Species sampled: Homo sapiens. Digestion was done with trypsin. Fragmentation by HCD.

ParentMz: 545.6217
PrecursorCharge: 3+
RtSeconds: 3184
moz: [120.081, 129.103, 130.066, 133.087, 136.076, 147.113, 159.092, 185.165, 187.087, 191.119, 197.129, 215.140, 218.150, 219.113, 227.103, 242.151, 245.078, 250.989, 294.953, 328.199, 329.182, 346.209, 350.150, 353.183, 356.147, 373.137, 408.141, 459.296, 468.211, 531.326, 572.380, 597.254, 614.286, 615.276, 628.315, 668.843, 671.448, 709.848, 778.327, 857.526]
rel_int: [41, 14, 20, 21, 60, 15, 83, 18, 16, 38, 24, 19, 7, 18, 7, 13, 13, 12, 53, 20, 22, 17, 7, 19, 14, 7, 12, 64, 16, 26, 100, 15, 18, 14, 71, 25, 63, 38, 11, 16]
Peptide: ELQDEYWVIIQAK
Match probability: 99%
Close rivals: nothing close
Modifications: none
Chemical formula: C76H115N17O23
Theoretical neutral mass: 1633.8352 Da
Precursor mass error: +4.9 ppm
Matched intensity: 56%
Source protein: Cadherin-19 (CDH19, Q9H159)
Location: 215-227
Organism: Homo sapiens
Precursor neutral mass: 1633.843 Da
Fragment annotation:
y5	572.380
imm. W	159.092
y4	459.296
y6	671.448
imm. Y	136.076
y3-17	329.182
y3-18	328.199
a2	215.140
b3-18	353.183
y3	346.209
y7	857.526
b4-18	468.211
y1	147.113
b5-18	597.254
y1-18	129.103
internal-LQ	242.151
internal-DE	245.078
internal-DEY	408.141
b6	778.327
internal-QDE	373.137
internal-YW	350.150
y2	218.150